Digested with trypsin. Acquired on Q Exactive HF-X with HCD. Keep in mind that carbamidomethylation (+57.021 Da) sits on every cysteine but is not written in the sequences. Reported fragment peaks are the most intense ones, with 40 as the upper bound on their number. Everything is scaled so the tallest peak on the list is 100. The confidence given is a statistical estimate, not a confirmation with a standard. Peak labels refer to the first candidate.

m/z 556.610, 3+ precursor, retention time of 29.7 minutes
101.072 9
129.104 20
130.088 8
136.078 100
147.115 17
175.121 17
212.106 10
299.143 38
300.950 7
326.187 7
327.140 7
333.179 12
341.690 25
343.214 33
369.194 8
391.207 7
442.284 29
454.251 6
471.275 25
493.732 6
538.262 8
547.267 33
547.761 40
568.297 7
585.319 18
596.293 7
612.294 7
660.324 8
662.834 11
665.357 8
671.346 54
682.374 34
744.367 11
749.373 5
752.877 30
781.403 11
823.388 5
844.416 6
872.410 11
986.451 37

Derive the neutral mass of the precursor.
(m/z − 1.00728) × 3 = 1666.808 Da.

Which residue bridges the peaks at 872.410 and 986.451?
The observed gap, 114.041, agrees with the residue mass of asparagine (N), 114.043.

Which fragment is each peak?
[(101.072, "imm(Q)"), (136.078, "imm(Y)"), (175.121, "y1"), (212.106, "int NP"), (299.143, "a2"), (326.187, "y3-NH3"), (327.140, "b2"), (333.179, "y6-NH3^2"), (341.690, "y6^2"), (343.214, "y3"), (454.251, "y4-NH3"), (471.275, "y4"), (493.732, "b7^2"), (568.297, "y5-NH3"), (585.319, "y5"), (662.834, "y11-NH3^2"), (671.346, "y11^2"), (682.374, "y6"), (744.367, "y12-NH3^2"), (752.877, "y12^2"), (844.416, "a6"), (872.410, "b6"), (986.451, "b7")]

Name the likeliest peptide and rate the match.
1) YYERPYNPNQPAR [99%]

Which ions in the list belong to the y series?
y1, y3, y4, y5, y6, y11 and y12.

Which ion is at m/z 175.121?
The ion observed at m/z 175.121 is y1. It represents the last residue (R), charge 1+.

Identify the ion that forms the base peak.
m/z 136.078: imm(Y), the immonium ion of tyrosine.